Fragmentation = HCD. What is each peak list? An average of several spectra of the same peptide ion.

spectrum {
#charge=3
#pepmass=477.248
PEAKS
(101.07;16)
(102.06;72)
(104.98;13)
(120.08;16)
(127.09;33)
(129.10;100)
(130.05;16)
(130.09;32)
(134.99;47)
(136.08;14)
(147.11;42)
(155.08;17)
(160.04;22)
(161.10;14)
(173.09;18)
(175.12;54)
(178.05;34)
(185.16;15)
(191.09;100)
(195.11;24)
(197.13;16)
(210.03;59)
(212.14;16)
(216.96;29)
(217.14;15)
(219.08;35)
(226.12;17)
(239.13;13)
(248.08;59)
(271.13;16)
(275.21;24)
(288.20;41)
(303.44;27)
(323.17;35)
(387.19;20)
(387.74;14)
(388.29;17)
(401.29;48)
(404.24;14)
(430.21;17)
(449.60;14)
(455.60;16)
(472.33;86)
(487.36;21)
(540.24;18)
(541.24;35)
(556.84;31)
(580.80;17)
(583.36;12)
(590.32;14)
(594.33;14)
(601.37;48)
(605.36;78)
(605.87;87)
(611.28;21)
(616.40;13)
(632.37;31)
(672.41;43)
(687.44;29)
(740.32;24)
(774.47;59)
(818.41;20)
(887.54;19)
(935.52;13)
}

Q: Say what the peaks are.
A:
102.06 a1
175.12 y1
288.20 y2
401.29 y3
472.33 y4
540.24 b5-H2O
583.36 y5-H2O
601.37 y5
611.28 b6-H2O
672.41 y6
740.32 b7-H2O

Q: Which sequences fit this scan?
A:
1. ENGKEAEAEALLR, firm

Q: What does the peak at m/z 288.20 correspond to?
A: At m/z 288.20: y2, corresponding to the last 2 residues (LR), charge 1+.